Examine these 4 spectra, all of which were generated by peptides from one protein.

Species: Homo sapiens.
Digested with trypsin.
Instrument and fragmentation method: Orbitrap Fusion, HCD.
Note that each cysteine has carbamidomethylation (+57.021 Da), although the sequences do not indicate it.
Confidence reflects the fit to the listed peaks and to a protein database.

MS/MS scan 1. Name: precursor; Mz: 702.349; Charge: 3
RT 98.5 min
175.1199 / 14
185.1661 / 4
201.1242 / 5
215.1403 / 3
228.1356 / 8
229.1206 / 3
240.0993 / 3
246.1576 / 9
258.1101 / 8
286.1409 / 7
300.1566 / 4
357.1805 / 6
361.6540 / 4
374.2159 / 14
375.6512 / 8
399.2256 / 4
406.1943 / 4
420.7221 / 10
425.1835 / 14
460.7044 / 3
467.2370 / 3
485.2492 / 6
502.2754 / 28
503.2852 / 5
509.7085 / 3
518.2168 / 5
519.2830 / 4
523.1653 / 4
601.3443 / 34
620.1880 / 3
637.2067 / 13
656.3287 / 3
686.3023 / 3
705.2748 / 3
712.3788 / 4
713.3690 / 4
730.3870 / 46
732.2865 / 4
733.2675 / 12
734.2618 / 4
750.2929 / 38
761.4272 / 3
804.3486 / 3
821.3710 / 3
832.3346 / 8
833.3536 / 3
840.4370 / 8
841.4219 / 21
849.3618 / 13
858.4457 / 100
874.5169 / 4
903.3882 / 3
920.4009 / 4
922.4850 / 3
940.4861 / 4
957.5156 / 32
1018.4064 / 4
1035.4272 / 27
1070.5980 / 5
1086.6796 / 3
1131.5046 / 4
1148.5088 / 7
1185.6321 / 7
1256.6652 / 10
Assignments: 175.1199: y1; 246.1576: y2; 374.2159: y3; 502.2754: y4; 601.3443: y5; 730.3870: y6; 858.4457: y7; 957.5156: y8; 1070.5980: y9; 1185.6321: y10; 1256.6652: y11; 523.1653: b4; 637.2067: b5; 750.2929: b6; 849.3618: b7; 920.4009: b8; 1035.4272: b9; 1148.5088: b10; 485.2492: y4-NH3; 712.3788: y6-H2O; 357.1805: y6-NH3^2+; 840.4370: y7-H2O; 841.4219: y7-NH3; 420.7221: y7-H2O^2+; 940.4861: y8-NH3; 620.1880: b5-NH3; 732.2865: b6-H2O; 733.2675: b6-NH3; 832.3346: b7-NH3; 1018.4064: b9-NH3; 821.3710: a7; 201.1242: int DL-CO; 228.1356: int NL; 229.1206: int DL; 240.0993: int QE-H2O; 258.1101: int QE; 286.1409: int VAD; 300.1566: int ADL; 399.2256: int LVAD
Peptide matches: {"SCQM(+15.99)NLVADLVQEVQQAR": "confident"}

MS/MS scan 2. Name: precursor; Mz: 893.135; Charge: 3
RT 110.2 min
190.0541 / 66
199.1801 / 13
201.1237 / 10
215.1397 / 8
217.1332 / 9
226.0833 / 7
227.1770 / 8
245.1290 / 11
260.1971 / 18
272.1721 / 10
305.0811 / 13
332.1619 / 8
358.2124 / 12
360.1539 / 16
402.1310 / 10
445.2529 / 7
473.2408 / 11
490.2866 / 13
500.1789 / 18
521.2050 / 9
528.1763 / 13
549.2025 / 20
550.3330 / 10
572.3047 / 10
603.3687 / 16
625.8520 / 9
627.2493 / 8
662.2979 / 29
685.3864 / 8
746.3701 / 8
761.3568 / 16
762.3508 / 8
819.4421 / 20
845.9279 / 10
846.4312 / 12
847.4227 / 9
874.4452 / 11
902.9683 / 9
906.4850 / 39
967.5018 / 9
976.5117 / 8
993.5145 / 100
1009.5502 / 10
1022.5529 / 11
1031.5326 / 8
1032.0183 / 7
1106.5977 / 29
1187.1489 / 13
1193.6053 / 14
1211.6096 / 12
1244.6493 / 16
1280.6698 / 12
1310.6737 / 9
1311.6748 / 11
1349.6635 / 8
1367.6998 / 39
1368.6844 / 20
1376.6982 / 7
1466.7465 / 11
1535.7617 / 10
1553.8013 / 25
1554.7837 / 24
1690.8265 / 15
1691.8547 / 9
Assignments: 260.1971: y2; 490.2866: y4; 603.3687: y5; 819.4421: y7; 906.4850: y8; 993.5145: y9; 1106.5977: y10; 1193.6053: y11; 1280.6698: y12; 1367.6998: y13; 1466.7465: y14; 1553.8013: y15; 1690.8265: y16; 845.9279: y16^2+; 1187.1489: y22^2+; 1244.6493: y23^2+; 190.0541: b1; 305.0811: b2; 402.1310: b3; 549.2025: b4; 662.2979: b5; 761.3568: b6; 874.4452: b7; 1211.6096: b10; 1310.6737: b11; 1349.6635: y13-H2O; 1535.7617: y15-H2O; 521.2050: a4; 199.1801: int LL-CO; 201.1237: int SL; 215.1397: int LT; 217.1332: int PF-CO; 227.1770: int LL; 245.1290: int PF; 358.2124: int PFL; 360.1539: int DPF; 473.2408: int DPFL; 846.4312: y16^2+ isotope; 1311.6748: b11 isotope
Peptide matches: {"(+42.01)-M(+15.99)DPFLVLLHSVSSSLSSSELTELK": "confident"}

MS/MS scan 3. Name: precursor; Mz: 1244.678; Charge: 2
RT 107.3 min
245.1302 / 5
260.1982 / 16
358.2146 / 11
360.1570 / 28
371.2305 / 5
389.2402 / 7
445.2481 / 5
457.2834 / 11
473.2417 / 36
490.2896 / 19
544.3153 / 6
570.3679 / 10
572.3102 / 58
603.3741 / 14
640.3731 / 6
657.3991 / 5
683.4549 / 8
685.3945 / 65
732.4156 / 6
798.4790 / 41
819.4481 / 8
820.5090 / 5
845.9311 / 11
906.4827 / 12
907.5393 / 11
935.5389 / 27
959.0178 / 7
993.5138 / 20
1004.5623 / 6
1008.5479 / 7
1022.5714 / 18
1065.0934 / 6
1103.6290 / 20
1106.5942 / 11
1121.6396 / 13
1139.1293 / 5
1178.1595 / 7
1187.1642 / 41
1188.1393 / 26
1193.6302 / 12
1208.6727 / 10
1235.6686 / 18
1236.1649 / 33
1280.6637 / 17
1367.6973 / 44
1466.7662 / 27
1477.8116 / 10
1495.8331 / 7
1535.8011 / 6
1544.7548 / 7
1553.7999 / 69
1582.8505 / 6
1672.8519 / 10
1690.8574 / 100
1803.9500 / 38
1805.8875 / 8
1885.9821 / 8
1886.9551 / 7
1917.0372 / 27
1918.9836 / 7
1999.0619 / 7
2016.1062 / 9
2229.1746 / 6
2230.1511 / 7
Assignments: 260.1982: y2; 389.2402: y3; 490.2896: y4; 603.3741: y5; 732.4156: y6; 819.4481: y7; 906.4827: y8; 993.5138: y9; 1106.5942: y10; 1193.6302: y11; 1280.6637: y12; 1367.6973: y13; 1466.7662: y14; 1553.7999: y15; 1690.8574: y16; 845.9311: y16^2+; 1803.9500: y17; 1917.0372: y18; 959.0178: y18^2+; 2016.1062: y19; 1008.5479: y19^2+; 1065.0934: y20^2+; 1187.1642: y22^2+; 360.1570: b3; 473.2417: b4; 572.3102: b5; 685.3945: b6; 798.4790: b7; 935.5389: b8; 1022.5714: b9; 1121.6396: b10; 1208.6727: b11; 1495.8331: b14; 1582.8505: b15; 1999.0619: b19; 371.2305: y3-H2O; 1672.8519: y16-H2O; 1178.1595: y22-H2O^2+; 1004.5623: b9-H2O; 1103.6290: b10-H2O; 1477.8116: b14-H2O; 445.2481: a4; 544.3153: a5; 657.3991: a6; 907.5393: a8; 1235.6686: p-H2O^2+; 1236.1649: p-NH3^2+; 245.1302: int PF; 358.2146: int PFL; 457.2834: int PFLV; 570.3679: int PFLVL; 683.4549: int PFLVLL
Peptide matches: {"DPFLVLLHSVSSSLSSSELTELK": "confident"}

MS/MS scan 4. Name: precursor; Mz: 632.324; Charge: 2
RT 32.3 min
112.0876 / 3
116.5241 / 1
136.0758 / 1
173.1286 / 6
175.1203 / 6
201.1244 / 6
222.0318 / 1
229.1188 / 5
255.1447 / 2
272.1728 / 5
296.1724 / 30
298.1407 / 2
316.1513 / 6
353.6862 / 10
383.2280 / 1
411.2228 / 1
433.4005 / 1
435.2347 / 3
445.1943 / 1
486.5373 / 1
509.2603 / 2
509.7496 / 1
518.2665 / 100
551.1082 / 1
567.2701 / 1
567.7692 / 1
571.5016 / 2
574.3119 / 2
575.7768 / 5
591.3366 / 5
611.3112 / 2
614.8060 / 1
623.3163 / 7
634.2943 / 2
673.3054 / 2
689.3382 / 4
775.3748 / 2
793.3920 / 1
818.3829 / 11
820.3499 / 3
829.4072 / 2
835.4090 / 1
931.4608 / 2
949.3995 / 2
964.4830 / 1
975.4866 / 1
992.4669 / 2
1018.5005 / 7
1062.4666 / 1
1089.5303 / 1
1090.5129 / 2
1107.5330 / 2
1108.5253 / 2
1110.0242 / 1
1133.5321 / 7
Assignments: 175.1203: y1; 272.1728: y2; 435.2347: y3; 591.3366: y4; 353.6862: y5^2+; 835.4090: y6; 518.2665: y8^2+; 575.7768: y9^2+; 229.1188: b2; 316.1513: b3; 673.3054: b6; 829.4072: b7; 992.4669: b8; 1089.5303: b9; 255.1447: y2-NH3; 574.3119: y4-NH3; 689.3382: y5-NH3; 818.3829: y6-NH3; 931.4608: y7-NH3; 1018.5005: y8-NH3; 509.2603: y8-H2O^2+; 509.7496: y8-NH3^2+; 1133.5321: y9-NH3; 567.2701: y9-NH3^2+; 298.1407: b3-H2O; 411.2228: b4-H2O; 201.1244: a2; 623.3163: p-H2O^2+; 445.1943: int DSIE; 112.0876: immonium R-NH3; 136.0758: immonium Y; 567.7692: y9-NH3^2+ isotope
Peptide matches: {"IDSIEDRYPR": "confident"}

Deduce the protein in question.
FAS-associated death domain protein (FADD, Q13158).

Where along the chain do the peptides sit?
MDPFLVLLHSVSSSLSSSELTELK (1-24), DPFLVLLHSVSSSLSSSELTELK (2-24), IDSIEDRYPR (126-135), SCQMNLVADLVQEVQQAR (167-184).

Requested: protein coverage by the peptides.
They cover 52 of 208 residues (25%).